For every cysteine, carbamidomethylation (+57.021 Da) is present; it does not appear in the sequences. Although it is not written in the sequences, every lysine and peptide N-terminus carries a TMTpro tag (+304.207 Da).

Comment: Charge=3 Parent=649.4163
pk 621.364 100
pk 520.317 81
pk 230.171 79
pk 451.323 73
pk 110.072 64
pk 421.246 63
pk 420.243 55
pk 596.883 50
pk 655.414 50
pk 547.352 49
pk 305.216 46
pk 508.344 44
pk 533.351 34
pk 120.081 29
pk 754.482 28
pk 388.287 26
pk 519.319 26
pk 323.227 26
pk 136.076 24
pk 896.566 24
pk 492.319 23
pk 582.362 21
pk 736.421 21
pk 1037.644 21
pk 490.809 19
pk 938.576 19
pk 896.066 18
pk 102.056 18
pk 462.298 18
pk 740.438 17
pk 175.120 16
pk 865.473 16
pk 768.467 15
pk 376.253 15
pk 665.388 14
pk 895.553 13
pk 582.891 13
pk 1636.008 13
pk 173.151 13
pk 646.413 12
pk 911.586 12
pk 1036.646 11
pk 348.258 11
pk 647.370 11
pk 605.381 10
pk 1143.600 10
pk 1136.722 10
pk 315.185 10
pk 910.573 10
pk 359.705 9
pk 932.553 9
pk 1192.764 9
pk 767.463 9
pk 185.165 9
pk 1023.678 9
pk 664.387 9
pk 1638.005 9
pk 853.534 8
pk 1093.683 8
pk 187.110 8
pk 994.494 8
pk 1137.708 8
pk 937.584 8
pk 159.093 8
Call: AKDGLVVFGK
Reliability: high
PTMs: only the fixed ones | Error: +4.5 ppm | Intensity explained: 31% | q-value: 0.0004 | Taxon: Mus musculus | Neutral mass: 1945.227 Da | Order not fixed by the main ion series: K2-D3
Matched peaks: 451.323 [y1], 508.344 [y2], 655.414 [y3], 754.482 [y4], 853.534 [y5], 376.253 [b1], 462.298 [b3(2+)], 490.809 [b4(2+)], 1093.683 [b5], 547.352 [b5(2+)], 1192.764 [b6], 596.883 [b6(2+)], 646.413 [b7(2+)], 348.258 [a1], 120.081 [F immonium], 305.216 [whole tag]

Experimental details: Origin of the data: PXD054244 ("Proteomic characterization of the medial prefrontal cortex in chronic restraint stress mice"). Sample from Mus musculus. Recorded for this sample: material: medial prefrontal cortex. The proteins underwent trypsin digestion. Acquisition was done on Orbitrap Fusion Lumos.